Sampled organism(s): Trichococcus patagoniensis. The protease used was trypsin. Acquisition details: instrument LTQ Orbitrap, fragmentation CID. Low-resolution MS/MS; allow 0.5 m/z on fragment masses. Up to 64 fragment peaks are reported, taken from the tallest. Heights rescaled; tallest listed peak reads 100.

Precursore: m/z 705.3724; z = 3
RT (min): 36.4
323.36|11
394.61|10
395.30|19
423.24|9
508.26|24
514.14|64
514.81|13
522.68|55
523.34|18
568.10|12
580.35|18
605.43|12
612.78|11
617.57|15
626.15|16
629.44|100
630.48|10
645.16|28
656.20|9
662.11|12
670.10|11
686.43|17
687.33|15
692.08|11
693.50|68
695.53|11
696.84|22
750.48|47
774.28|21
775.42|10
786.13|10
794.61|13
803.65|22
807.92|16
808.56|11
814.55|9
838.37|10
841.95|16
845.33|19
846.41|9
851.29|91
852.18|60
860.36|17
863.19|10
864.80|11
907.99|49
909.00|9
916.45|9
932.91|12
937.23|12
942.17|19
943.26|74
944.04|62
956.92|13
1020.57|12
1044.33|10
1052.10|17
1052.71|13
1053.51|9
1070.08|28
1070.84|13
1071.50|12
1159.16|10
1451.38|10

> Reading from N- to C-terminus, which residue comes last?
Residue: arginine (R).

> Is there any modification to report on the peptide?
Nope.

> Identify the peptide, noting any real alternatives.
EVALSDKLVDQAAEHIYGR 99%

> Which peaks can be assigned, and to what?
508.26  y4+
645.16  y5+
323.36  y5++
774.28  y6+
845.33  y7+
423.24  y7++
916.45  y8+
1044.33  y9+
522.68  y9++
580.35  y10++
686.43  y12++
750.48  y13++
807.92  y14++
851.29  y15++
907.99  y16++
943.26  y17++
860.36  b16++
942.17  b17++
838.37  b8-H2O+
932.91  b17-H2O++
568.10  y15+++ or b16-H2O+++
629.44  y17+++ or y11++
775.42  y6+ isotope
846.41  y7+ isotope

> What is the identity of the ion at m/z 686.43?
Ion y12++ is the peak at m/z 686.43: the last 12 residues (LVDQAAEHIYGR), charge 2+.